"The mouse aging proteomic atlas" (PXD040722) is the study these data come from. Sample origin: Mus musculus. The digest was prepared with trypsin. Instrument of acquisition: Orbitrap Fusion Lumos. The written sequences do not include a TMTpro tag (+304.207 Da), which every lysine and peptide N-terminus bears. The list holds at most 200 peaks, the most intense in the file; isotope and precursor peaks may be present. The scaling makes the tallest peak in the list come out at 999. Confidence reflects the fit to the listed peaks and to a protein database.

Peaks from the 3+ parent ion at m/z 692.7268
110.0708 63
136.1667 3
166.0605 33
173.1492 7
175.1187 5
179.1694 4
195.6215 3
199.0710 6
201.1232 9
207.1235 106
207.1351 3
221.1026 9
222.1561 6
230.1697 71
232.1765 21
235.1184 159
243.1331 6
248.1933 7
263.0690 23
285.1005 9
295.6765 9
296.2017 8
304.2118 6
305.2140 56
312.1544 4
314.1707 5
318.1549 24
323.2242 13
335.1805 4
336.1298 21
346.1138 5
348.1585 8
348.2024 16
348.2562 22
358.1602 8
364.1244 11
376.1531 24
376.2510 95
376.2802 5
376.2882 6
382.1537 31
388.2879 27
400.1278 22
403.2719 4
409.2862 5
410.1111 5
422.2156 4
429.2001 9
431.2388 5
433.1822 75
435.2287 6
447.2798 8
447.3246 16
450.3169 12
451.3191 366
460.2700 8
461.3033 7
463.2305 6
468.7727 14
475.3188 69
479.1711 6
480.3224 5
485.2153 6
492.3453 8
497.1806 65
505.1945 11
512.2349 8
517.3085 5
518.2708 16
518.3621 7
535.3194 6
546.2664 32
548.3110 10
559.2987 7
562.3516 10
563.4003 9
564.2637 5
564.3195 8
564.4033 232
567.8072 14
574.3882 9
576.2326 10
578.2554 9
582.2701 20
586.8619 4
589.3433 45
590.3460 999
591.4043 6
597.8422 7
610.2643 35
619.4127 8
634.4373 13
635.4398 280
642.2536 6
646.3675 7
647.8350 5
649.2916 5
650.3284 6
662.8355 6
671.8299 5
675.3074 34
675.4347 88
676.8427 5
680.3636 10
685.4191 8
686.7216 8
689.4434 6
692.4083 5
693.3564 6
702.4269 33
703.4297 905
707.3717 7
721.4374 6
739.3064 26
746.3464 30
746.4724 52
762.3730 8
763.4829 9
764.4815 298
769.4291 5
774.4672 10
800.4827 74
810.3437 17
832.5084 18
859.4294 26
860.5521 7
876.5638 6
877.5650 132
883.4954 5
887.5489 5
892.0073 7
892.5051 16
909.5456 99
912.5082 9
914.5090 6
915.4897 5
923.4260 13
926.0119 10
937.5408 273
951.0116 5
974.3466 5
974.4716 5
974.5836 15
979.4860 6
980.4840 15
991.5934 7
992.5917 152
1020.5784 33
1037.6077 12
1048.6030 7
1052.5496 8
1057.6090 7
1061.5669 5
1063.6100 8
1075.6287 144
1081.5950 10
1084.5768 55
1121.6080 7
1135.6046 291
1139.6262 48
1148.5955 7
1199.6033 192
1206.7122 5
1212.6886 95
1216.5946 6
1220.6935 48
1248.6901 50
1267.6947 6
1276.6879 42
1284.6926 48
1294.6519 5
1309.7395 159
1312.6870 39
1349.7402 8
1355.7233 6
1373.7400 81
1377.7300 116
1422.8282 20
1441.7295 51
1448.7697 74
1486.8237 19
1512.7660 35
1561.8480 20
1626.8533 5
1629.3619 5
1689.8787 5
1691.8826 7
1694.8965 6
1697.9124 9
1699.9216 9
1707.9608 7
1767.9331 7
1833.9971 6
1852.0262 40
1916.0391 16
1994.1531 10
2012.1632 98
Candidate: AVDIPHM(ox)DIEALK
P(correct): 0.99
PTMs: oxidation on M7
Matched intensity: 81%
Neutral mass: 2075.159 Da
Matched peaks:
mz,ion
590.35,b3
703.43,b4
451.32,y1
764.48,y4
1135.60,b8-CH4SO
635.44,y3
937.54,b6
564.40,y2
1199.60,b8
235.12,internal PH
1309.74,y9-CH4SO
992.59,y6
1075.63,y7-CH4SO
877.57,y5
1377.73,b10-CH4SO
207.12,internal PH-CO
909.55,a6
376.25,b1
1212.69,y8-CH4SO
675.43,a4
1373.74,y9
800.48,b5
1448.77,b11-CH4SO
475.32,b2
497.18,internal PHM(ox)D
110.07,imm H
305.21,tag ion
1084.58,b7
746.47,y4-H2O
1441.73,b10
1248.69,b9-CH4SO
1139.63,y7
1284.69,a9
1276.69,y8
1312.69,b9
610.26,internal PHM(ox)DI
1512.77,b11
1020.58,b7-CH4SO
382.15,internal PHM(ox)
739.31,internal PHM(ox)DIE
376.15,internal M(ox)DI
263.07,internal M(ox)D
348.26,a1
400.13,internal HM(ox)D
1561.85,b12-CH4SO
1422.83,y10-CH4SO
1486.82,y10
348.20,internal IPH
447.32,a2
974.58,y6-H2O
505.19,internal M(ox)DIE
562.35,a3
285.10,internal HM(ox)
429.20,internal DIEA
685.42,b4-H2O
460.27,b6-H2O^2
358.16,internal DIE
686.72,precursor-H2O^3
1121.61,y7-H2O
463.23,internal DIPH
1355.72,y9-H2O
243.13,internal IE
314.17,internal IEA